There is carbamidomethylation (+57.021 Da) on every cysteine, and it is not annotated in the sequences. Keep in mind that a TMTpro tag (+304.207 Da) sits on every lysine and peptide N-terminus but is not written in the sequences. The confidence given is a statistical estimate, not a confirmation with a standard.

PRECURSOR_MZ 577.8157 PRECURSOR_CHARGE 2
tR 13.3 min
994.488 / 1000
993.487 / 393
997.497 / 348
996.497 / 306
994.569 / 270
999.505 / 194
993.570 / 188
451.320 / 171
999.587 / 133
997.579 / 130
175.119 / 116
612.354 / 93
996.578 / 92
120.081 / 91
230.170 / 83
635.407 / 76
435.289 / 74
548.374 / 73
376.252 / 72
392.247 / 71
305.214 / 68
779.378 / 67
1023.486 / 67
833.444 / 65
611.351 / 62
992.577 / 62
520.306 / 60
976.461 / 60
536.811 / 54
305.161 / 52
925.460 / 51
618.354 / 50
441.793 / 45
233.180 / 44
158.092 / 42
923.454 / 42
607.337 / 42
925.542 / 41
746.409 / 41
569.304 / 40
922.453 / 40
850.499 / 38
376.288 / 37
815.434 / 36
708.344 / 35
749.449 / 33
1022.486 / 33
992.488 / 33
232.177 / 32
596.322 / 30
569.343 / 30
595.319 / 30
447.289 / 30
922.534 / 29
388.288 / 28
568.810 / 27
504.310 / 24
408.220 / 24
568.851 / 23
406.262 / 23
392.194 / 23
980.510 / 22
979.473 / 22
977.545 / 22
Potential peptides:
- AAGNQSFR (confidence 90%)
Modifications: only the fixed ones
Elemental formula: C43[13C]7H80N14[15N]2O15
Calculated mass: 1153.6165 Da
Matched intensity: 16%
Bonds covered: 7 of 7
From protein: Isoform 2 of Mitochondrial import receptor subunit TOM34 (Tomm34, Q9CYG7-2)
Organism: Mus musculus
Measured neutral mass: 1153.617 Da
Residues whose order the peaks leave open: none
Assigned peaks: 175.119 y1 | 120.081 Imm-F | 376.252 b1 | 305.214 tag ion | 779.378 y7 | 833.444 b6 | 305.161 y2-NH3 | 618.354 b4 | 158.092 y1-NH3 | 746.409 b5 | 569.304 precursor-NH3^2 | 815.434 b6-H2O | 708.344 y6 | 447.289 b2 | 568.810 precursor-H2O^2 | 504.310 b3 | 392.194 y3-NH3 | 980.510 b7

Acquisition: Sample organism: Mus musculus. Sample conditions: extract: streptavidin-enriched biotinylated proteins; fraction: fraction 6. Proteins were cut into peptides with trypsin. Which fragmentation method? HCD.